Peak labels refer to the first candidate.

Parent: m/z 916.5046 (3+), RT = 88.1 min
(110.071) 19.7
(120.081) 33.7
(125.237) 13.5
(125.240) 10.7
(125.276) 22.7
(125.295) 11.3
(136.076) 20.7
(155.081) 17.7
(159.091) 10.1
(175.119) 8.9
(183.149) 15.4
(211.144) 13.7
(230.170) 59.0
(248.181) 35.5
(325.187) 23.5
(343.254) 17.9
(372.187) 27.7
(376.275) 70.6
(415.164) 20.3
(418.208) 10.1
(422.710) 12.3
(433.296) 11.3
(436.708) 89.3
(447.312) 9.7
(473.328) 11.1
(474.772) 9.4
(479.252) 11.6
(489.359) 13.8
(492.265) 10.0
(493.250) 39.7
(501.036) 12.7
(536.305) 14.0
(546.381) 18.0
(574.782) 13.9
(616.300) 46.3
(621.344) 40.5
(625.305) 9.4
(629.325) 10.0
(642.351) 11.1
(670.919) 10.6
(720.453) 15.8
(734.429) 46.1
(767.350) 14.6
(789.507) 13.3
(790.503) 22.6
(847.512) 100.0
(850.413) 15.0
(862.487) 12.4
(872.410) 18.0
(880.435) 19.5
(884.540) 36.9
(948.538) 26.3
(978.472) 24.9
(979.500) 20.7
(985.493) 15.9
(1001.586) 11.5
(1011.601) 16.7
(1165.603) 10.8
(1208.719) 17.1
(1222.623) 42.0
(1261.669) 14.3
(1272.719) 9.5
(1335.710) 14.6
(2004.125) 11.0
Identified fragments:
imm Y 136.076
cleaved tag 230.170
PLN internal 325.187
b1 343.254
y1 376.275
PGME internal 415.164
y7 2+ 474.772
y2 489.359
y3 546.381
b3 621.344
b4 734.429
b5 847.512
y7-CH4SO 884.540
y7 948.538
b7 1001.586
y10-CH4SO 1208.719
b9 1261.669
y10 1272.719
Top hit: (tmt)-LYDLLPGMELTPLNPSAM(ox)GLK(tmt), 0.90
Protein: Apobec1 complementation factor (a1cf, A0A8C5ASI7) | Position in protein: 444-464 | Protein's organism: Gadus morhua | Precursor neutral mass: 2746.492 Da | Residues whose order the peaks leave open: Y2-D3, P6-G7, M8-E9, L10-T11, P12-N14, P15-M18

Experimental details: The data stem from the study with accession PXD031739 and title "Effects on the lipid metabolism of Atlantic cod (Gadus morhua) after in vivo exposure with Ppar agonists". Material from Gadus morhua was analysed. Conditions of this sample: material: liver. Digestion was done with trypsin. MS2 spectra: HCD, acquired on Q Exactive.